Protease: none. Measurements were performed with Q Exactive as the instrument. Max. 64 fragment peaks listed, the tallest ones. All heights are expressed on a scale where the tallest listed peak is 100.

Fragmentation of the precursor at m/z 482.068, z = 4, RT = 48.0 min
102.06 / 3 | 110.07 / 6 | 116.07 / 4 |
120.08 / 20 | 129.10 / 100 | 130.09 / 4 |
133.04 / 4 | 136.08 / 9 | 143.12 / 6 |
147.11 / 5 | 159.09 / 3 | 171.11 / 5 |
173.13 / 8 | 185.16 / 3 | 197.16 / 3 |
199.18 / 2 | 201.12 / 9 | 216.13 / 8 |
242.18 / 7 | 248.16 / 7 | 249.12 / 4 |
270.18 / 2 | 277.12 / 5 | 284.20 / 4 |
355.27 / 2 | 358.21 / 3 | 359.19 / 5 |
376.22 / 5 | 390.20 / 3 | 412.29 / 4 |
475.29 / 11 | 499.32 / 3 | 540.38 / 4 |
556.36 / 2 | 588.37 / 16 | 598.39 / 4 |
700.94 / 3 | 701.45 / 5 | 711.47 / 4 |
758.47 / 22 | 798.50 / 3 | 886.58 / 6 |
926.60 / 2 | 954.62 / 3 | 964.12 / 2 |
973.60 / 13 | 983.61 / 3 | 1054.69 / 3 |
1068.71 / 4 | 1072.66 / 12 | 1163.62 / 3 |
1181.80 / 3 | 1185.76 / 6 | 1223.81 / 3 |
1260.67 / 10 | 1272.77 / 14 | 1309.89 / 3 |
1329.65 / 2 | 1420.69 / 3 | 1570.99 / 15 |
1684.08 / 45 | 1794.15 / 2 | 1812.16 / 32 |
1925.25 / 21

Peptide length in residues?
A total of 18 residues.

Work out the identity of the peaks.
y1+ 147.11; y2+ 248.16; y3+ 376.22; y4+ 475.29; y5+ 588.37; y6+ 701.45; y7+ 758.47; y8+ 886.58; y9+ 973.60; y10+ 1072.66; y11+ 1185.76; y12+ 1272.77; y13++ 700.94; y15+ 1570.99; y16+ 1684.08; y17+ 1812.16; b2+ 242.18; b3+ 355.27; b4+ 412.29; y1-H2O+ 129.10; y1-NH3+ 130.09; y2-NH3++ 116.07; y3-H2O+ 358.21; y3-NH3+ 359.19; y17-H2O+ 1794.15; parent+ 1925.25; int. LG-CO 143.12; int. LG 171.11; int. SL-CO 173.13; int. SL 201.12; int. KS 216.13; int. LGL 284.20

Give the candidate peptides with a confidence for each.
IKLGLKSLVSKGILVQTK
Est. probability: 0.99

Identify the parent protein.
Histone H1.2 (H1-2, P15864), residues 80 to 97.